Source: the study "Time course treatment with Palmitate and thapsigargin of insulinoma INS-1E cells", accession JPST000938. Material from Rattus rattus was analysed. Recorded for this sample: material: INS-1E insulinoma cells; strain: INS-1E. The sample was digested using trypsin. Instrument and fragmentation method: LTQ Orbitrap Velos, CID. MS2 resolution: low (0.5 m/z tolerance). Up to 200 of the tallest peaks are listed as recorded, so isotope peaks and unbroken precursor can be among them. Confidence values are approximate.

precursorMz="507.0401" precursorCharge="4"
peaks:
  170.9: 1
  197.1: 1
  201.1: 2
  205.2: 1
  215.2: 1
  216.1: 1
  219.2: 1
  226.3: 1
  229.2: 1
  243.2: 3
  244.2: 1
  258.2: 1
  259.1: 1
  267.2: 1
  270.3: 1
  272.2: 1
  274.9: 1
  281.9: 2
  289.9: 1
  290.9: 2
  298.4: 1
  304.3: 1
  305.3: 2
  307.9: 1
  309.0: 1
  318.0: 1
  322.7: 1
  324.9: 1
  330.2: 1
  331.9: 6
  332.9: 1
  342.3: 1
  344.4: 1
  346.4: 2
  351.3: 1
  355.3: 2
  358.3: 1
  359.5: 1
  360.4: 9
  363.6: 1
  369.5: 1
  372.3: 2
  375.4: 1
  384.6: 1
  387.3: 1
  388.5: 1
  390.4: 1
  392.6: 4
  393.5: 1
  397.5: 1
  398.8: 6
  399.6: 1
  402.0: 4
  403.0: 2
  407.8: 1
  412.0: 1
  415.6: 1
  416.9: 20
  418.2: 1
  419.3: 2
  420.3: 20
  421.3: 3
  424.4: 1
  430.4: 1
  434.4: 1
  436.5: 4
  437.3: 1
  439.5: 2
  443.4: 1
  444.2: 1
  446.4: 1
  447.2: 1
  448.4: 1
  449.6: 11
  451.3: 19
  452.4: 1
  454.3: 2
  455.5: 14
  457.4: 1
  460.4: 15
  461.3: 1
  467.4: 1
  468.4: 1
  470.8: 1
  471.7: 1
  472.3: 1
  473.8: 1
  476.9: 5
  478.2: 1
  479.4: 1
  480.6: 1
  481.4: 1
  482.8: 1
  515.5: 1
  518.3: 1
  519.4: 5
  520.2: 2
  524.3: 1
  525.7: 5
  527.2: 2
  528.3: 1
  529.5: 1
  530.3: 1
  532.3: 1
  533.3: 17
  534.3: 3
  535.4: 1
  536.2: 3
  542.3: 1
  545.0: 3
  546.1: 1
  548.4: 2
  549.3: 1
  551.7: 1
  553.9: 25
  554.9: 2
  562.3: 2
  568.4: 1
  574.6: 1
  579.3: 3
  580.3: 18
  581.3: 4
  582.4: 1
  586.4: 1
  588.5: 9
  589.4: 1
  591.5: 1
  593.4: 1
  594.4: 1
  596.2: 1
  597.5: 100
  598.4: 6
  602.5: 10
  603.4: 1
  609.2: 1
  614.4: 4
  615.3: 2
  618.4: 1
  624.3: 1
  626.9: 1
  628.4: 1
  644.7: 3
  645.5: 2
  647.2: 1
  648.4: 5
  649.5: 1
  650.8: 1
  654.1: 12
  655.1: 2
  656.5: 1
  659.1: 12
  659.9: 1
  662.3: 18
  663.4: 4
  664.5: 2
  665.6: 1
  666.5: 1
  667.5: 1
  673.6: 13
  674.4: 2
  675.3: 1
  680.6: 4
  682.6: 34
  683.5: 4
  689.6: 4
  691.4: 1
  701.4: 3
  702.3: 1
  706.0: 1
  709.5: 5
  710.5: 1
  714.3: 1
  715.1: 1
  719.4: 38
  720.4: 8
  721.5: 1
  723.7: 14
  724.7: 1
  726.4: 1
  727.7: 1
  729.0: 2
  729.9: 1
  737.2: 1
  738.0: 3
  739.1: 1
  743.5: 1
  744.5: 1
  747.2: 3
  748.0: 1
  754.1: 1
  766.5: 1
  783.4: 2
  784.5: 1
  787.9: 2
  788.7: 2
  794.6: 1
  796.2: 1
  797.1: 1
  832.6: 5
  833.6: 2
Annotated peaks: 451.3 is y1, 580.3 is y2, 709.5 is y3, 553.9 is y6 2+, 597.5 is y7 2+, 654.1 is y8 2+, 682.6 is y9 2+, 455.5 is y9 3+, 420.3 is b1, 533.3 is b2, 662.3 is b3, 719.4 is b4, 360.4 is b4 2+, 416.9 is b5 2+, 460.4 is b6 2+, 602.5 is b8 2+, 659.1 is b9 2+, 723.7 is b10 2+, 562.3 is y2-H2O, 588.5 is y7-H2O 2+, 673.6 is y9-H2O 2+, 701.4 is b4-H2O, 421.3 is b1 M+1, 452.4 is y1 M+1, 534.3 is b2 M+1, 581.3 is y2 M+1, 663.4 is b3 M+1, 702.3 is b4-H2O M+1, 710.5 is y3 M+1, 720.4 is b4 M+1
Best candidate: [iTRAQ8plex]-DLEGLSQRLEEK[iTRAQ8plex]
Confidence: low, 55%
Not ruled out: [iTRAQ8plex]-DVEALSQRLEEK[iTRAQ8plex], low, 45%
Observed mass: 2024.131 Da